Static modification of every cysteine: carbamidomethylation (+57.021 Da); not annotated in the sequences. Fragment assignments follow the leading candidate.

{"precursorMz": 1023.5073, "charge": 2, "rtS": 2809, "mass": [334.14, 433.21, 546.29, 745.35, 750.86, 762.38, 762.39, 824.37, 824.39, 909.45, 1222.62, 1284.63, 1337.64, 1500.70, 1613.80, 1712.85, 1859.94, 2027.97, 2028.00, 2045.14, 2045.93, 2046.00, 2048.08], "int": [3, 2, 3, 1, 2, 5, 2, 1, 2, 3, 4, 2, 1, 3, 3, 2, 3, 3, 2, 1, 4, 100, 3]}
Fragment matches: 762.38 -> y6, 909.45 -> y7 +F, 1222.62 -> y10 +GQK, 1337.64 -> y11 +D, 1500.70 -> y12 +Y, 750.86 -> y12++, 1613.80 -> y13 +L, 1712.85 -> y14 +V, 1859.94 -> y15 +F, 334.14 -> b3 +ADF, 433.21 -> b4 +V, 546.29 -> b5 +L, 824.39 -> b7 +YD, 1284.63 -> b11, 745.35 -> y6-NH3, 2046.00 -> parent
Peptide: ADFVLYDGQKFPFENQK
Est. probability: 99%
Theoretical neutral mass: 2044.9894 Da
Bonds covered: 8 of 16
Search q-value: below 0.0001
Protein: Class I SAM-dependent methyltransferase (D1632_13120, A0A3M7L938)
Organism: Chryseobacterium nematophagum
Precursor neutral mass: 2045.000 Da

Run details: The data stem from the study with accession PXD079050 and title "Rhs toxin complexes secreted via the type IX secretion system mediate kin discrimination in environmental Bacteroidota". The sample was prepared from Chryseobacterium nematophagum. Conditions of this sample: material: culture supernatant (secreted proteins); time: overnight culture; extract: TCA precipitation. Proteolysis was carried out with trypsin. MS instrument: timsTOF HT.